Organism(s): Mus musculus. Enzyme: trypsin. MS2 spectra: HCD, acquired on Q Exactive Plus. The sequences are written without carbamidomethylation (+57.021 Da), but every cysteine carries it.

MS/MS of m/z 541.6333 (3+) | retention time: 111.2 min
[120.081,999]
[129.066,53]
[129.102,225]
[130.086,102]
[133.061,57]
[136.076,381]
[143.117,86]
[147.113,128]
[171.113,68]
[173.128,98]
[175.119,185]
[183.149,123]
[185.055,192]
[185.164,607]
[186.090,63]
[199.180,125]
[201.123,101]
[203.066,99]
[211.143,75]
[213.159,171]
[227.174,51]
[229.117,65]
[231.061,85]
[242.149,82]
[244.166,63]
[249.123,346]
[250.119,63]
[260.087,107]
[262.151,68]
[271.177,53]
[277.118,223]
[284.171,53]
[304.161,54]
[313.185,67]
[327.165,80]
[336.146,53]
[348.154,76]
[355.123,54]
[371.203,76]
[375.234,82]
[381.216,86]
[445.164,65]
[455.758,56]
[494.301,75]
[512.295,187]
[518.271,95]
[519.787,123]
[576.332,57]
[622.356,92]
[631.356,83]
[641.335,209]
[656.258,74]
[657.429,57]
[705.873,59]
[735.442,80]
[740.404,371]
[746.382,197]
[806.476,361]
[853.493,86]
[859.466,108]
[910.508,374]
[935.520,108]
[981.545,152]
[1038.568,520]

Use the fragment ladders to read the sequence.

The precursor appears at m/z 541.6333 with charge 3+; its neutral mass is 1621.878 Da.

The y series goes from the C-terminus, and its starting value is water plus a proton (19.018):
y1 175.119: +156.101 = R
y2 262.151: +87.032 = S
y3 375.234: +113.083 = L/I
y4 512.295: +137.061 = H
y5 641.335: +129.040 = E
y6 740.404: +99.069 = V
y7 853.493: +113.089 = L/I
y8 910.508: +57.015 = G
y9 981.545: +71.037 = A
y10 1038.568: +57.023 = G
From the last y ion up to MH+: 584.32 = an open gap

Reading, N- to C-terminus: [584.32 Da]GAGLVEHLSR (unresolved stretches are given as masses). Leu and Ile weigh the same, so both are written L.

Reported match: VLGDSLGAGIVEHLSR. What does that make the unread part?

The gap of 584.32 is VLGDSL, calculated 584.317.
Its calculated mass is 1621.879 Da, and the precursor gives 1621.878.

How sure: 0.99
Peak assignments: a2 = 185.164; y10 = 1038.568; y8 = 910.508; y6 = 740.404; y5 = 641.335; y4 = 512.295; y1 = 175.119; b2 = 213.159; y9 = 981.545; y10^2 = 519.787; int(GDS) = 260.087; y7 = 853.493; int(LGA) = 242.149; y3 = 375.234; y2 = 262.151; y14^2 = 705.873; y11^2 = 576.332; y8^2 = 455.758